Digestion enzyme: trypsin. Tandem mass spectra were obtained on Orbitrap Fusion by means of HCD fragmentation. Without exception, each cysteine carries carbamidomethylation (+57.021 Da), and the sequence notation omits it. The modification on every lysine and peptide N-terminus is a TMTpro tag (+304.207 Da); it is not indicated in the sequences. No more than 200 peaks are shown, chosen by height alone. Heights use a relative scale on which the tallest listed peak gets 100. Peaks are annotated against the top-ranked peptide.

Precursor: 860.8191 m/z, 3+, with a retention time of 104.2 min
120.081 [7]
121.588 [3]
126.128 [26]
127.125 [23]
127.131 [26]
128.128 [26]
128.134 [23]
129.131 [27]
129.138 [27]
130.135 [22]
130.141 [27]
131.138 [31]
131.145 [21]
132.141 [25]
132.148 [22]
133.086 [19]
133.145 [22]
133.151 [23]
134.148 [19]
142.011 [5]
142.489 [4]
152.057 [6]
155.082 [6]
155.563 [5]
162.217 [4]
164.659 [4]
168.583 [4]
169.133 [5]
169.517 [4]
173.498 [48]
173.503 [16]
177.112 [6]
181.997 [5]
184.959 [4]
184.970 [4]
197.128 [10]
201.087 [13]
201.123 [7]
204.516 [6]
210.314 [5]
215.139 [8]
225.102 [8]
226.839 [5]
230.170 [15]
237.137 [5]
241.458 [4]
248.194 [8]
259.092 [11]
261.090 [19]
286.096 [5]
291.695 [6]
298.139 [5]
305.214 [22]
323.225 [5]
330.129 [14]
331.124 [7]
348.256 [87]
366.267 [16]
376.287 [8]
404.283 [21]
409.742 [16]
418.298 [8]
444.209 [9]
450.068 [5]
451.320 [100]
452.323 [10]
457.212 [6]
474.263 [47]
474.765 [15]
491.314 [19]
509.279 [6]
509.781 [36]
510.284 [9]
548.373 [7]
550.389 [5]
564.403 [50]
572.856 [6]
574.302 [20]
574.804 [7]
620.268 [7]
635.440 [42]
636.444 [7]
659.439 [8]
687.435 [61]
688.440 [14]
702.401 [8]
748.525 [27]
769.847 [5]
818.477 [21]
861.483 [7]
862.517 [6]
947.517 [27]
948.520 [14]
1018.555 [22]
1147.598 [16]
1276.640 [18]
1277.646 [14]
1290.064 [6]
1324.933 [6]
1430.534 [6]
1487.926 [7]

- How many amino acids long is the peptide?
  A total of 18 residues.

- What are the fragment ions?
  126.128	tag reporter
127.125	tag reporter
127.131	tag reporter
128.128	tag reporter
128.134	tag reporter
129.131	tag reporter
129.138	tag reporter
130.135	tag reporter
130.141	tag reporter
131.138	tag reporter
131.145	tag reporter
132.141	tag reporter
132.148	tag reporter
133.145	tag reporter
133.151	tag reporter
134.148	tag reporter
305.214	whole tag
330.129	int. EAE
331.124	int. TND
376.287	a1
404.283	b1
444.209	int. LTND
451.320	y1
452.323	y1 iso1
457.212	int. PVME
491.314	b2
564.403	y2
635.440	y3
636.444	y3 iso1
659.439	a4
687.435	b4
688.440	b4 iso1
748.525	y4
818.477	b5
947.517	b6
948.520	b6 iso1
1018.555	b7
1147.598	b8
1276.640	b9
1277.646	b9 iso1

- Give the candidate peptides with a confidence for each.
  {"VSPVMEAEELTNDILAIK": "99%"}